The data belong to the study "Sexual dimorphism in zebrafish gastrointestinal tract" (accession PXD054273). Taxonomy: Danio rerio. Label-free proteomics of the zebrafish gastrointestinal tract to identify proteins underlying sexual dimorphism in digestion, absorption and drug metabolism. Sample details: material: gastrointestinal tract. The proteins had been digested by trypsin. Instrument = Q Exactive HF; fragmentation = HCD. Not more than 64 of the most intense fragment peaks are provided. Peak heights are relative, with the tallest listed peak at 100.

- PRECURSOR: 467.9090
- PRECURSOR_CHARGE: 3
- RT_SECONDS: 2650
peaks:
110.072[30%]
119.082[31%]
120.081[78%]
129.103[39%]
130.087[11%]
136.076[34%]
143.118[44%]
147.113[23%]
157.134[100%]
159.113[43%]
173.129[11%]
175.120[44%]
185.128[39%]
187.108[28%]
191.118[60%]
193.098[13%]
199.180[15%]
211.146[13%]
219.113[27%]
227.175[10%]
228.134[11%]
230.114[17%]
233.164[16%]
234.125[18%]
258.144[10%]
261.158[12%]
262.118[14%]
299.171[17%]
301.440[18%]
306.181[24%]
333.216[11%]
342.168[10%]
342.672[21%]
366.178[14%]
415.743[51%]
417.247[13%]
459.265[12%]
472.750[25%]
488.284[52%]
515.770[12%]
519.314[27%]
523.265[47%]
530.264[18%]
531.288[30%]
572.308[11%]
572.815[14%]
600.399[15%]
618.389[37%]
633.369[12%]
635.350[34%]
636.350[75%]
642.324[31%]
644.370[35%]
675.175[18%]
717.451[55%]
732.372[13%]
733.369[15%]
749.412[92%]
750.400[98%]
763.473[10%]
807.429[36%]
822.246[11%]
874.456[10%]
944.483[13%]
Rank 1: TQIDHYID(cam)IAR - 70%
Fragment assignments:
immonium H: 110.072
immonium Y: 136.076
y1: 175.120
b2: 230.114
y7++: 472.750
y8++: 530.264
y4: 531.288
y10-NH3++: 642.324
y5: 644.370
y6: 807.429
y7: 944.483